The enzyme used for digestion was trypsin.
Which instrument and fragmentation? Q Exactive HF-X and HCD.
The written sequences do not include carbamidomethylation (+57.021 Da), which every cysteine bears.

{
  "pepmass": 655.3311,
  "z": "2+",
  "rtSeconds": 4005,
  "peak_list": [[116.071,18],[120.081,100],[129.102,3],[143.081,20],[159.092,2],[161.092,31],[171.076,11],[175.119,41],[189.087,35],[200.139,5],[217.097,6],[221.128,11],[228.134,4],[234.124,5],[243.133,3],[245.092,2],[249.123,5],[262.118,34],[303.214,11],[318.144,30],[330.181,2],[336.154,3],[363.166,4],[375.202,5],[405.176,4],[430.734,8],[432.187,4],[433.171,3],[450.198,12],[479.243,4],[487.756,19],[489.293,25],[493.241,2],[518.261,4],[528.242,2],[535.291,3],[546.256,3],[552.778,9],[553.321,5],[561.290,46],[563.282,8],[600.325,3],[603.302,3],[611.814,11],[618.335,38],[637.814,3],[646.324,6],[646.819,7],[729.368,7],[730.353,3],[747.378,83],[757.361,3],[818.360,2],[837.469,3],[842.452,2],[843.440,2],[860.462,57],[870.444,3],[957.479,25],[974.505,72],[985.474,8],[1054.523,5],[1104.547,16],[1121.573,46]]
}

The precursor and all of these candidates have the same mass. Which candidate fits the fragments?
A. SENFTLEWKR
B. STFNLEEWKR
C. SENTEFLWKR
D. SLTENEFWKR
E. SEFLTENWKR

Best fit: B
Matched b and y ions by option: 5 for A, 16 for B, 4 for C, 4 for D and 4 for E.

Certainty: 0.99
Assigned peaks: 120.081 = imm. F, 747.378 = y5, 974.505 = y7, 860.462 = y6, 1121.573 = y8, 561.290 = y8++, 175.119 = y1, 618.335 = y4, 189.087 = b2, 262.118 = internal FN, 161.092 = a2, 318.144 = b3-H2O, 957.479 = y7-NH3, 489.293 = y3, 487.756 = y7++, 1104.547 = y8-NH3, 450.198 = b4, 303.214 = y2, 171.076 = b2-H2O, 221.128 = internal TF-CO, 611.814 = y9++, 552.778 = y8-NH3++, 563.282 = b5, 430.734 = y6++, 646.819 = prec-NH3++, 729.368 = y5-H2O, 646.324 = prec-H2O++, 200.139 = internal NL-CO, 234.124 = internal FN-CO, 249.123 = internal TF, 375.202 = internal FNL, 228.134 = internal NL, 479.243 = y7-NH3++, 363.166 = internal TFN, 432.187 = b4-H2O, 336.154 = b3, 546.256 = b5-NH3, 433.171 = b4-NH3, 603.302 = y9-NH3++, 600.325 = y4-H2O, 535.291 = a5, 243.133 = internal LE, 730.353 = y5-NH3, 159.092 = imm. W, 842.452 = y6-H2O, 843.440 = y6-NH3